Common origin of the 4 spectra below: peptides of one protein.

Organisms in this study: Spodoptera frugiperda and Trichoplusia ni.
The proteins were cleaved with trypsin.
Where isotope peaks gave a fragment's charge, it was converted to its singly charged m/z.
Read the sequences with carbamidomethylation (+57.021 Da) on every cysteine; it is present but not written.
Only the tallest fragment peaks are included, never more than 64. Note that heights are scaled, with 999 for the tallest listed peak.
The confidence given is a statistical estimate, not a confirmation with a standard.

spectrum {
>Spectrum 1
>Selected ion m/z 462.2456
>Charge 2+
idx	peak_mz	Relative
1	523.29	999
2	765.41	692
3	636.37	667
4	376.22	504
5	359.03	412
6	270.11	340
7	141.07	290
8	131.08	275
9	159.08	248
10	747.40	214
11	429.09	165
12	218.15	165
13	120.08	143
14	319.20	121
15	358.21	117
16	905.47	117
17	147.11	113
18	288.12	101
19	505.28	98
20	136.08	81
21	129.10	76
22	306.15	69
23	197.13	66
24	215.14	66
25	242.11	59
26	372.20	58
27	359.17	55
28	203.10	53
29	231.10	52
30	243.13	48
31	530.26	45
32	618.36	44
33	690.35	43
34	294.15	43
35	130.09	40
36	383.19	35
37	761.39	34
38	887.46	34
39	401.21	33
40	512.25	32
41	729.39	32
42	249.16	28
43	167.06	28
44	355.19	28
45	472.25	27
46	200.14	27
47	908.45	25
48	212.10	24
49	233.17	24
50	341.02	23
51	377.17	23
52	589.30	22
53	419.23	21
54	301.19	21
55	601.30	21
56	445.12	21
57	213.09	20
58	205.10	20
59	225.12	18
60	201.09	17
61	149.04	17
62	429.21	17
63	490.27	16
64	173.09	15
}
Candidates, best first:
- GTELFGTAK [near certain, 99%]
Marked peaks:
523.29,y5
765.41,y7
636.37,y6
376.22,y4
270.11,b3-18
141.07,b2-18
131.08,a2
159.08,b2
747.40,y7-18
218.15,y2
120.08,imm(F)
319.20,y3
358.21,y4-18
147.11,y1
288.12,b3
505.28,y5-18
129.10,y1-18
306.15,FGT internal
215.14,EL-28 internal
203.10,TE-28 internal
231.10,TE internal
243.13,EL internal
530.26,b5-18
618.36,y6-18
130.09,y1-17
383.19,b4-18
200.14,y2-18
419.23,LFGT internal
301.19,y3-18
213.09,TE-18 internal
205.10,FG internal
225.12,EL-18 internal
173.09,TA internal

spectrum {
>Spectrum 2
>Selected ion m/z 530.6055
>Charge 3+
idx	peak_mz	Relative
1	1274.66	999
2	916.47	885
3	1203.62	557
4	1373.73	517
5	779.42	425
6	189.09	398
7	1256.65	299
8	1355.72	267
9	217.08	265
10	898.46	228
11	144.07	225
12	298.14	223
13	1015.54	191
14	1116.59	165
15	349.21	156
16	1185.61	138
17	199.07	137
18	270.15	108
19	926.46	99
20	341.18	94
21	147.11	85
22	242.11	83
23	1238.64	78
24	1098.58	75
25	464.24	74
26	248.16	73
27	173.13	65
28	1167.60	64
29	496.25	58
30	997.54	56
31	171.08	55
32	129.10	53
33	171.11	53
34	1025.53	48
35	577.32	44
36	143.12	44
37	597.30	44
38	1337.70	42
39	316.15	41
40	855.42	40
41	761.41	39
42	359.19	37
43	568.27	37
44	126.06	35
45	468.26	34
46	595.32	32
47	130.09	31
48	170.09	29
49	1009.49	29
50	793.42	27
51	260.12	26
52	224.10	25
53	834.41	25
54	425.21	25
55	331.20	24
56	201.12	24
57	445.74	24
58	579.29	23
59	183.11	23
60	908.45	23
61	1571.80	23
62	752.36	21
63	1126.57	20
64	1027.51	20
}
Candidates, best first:
- DTVASTVHTTIDTTK [near certain, 99%]
Marked peaks:
1274.66,y12
916.47,y8
1203.62,y11
1373.73,y13
779.42,y7
189.09,a2
1256.65,y12-18
1355.72,y13-18
217.08,b2
898.46,y8-18
298.14,b3-18
1015.54,y9
1116.59,y10
349.21,y3
1185.61,y11-18
199.07,b2-18
147.11,y1
242.11,AST-18 internal
1098.58,y10-18
464.24,y4
248.16,y2
173.13,TV-28 internal
997.54,y9-18
129.10,y1-18
171.11,VA internal
577.32,y5
143.12,VA-28 internal
316.15,b3
761.41,y7-18
359.19,TVAS internal
130.09,y1-17
260.12,AST internal
425.21,STVH internal
331.20,y3-18
201.12,TV internal
183.11,TV-18 internal
1126.57,b11

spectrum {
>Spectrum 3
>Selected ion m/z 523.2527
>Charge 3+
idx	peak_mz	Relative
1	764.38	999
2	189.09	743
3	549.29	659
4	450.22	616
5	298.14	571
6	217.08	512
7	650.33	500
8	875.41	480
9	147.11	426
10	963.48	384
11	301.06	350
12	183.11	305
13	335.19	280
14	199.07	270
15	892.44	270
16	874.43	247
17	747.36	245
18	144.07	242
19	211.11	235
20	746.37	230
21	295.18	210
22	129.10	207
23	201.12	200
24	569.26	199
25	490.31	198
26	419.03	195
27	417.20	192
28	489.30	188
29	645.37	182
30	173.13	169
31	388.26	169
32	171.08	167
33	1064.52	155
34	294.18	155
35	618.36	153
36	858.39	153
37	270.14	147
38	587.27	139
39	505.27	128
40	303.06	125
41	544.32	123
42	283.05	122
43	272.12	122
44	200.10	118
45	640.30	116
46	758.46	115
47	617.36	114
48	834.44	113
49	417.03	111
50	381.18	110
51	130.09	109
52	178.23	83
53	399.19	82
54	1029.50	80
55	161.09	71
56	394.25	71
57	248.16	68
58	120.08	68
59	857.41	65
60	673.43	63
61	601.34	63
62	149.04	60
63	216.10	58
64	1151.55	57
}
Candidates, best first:
- DTVTSTAQNTVDSTK [near certain, 99%]
Marked peaks:
764.38,y7
189.09,a2
549.29,y5
450.22,y4
298.14,b3-18
217.08,b2
650.33,y6
875.41,y8-17
147.11,y1
963.48,y9
183.11,TV-18 internal
335.19,y3
199.07,b2-18
892.44,y8
874.43,y8-18
747.36,y7-17
746.37,y7-18
129.10,y1-18
201.12,TV internal
417.20,b4
173.13,TV-28 internal
1064.52,y10
587.27,b6-18
200.10,AQ internal
130.09,y1-17
248.16,y2
216.10,NT internal
1151.55,y11

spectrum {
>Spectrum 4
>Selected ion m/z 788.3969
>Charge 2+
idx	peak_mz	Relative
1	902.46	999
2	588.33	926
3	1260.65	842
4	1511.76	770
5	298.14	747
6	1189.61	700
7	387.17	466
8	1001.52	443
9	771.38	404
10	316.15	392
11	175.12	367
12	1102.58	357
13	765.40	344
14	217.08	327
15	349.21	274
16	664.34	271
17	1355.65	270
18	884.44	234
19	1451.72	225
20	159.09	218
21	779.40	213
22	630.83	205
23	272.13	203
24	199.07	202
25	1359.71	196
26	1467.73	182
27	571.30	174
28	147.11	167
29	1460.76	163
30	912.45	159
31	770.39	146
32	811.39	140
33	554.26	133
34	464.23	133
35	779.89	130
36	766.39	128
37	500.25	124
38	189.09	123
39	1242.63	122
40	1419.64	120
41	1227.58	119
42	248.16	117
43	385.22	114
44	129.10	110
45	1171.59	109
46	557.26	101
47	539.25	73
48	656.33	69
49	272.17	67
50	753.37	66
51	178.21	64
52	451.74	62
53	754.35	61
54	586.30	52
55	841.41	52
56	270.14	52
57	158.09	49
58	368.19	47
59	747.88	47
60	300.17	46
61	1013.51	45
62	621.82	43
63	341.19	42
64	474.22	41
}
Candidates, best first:
- DTVASTVHTTVDTTK [near certain, 99%]
Marked peaks:
902.46,y8
1260.65,y12
298.14,b3-18
1189.61,y11
1001.52,y9
316.15,b3
1102.58,y10
765.40,y7
217.08,b2
349.21,y3
664.34,y6
884.44,y8-18
779.40,prec-18^2
630.83,y12^2
199.07,b2-18
1359.71,y13
147.11,y1
1460.76,y14
912.45,b9
811.39,b8
464.23,y4
779.89,prec-17^2
189.09,a2
1242.63,y12-18
1227.58,b12
248.16,y2
129.10,y1-18
1171.59,y11-18
557.26,b6-18
656.33,b7-18
451.74,y8^2
586.30,y11-18^2
1013.51,b10
621.82,y12-18^2
474.22,b5

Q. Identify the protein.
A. Perilipin-4-like isoform X1 (LOC113502218, A0A7E5WFK9, Trichoplusia ni).

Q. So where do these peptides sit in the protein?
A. DTVTSTAQNTVDSTK (361-375), GTELFGTAK (418-426), DTVASTVHTTVDTTK (489-503), DTVASTVHTTIDTTK (650-664).

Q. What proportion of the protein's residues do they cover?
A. The sequence coverage is 54 of 1115 residues, equal to 5%.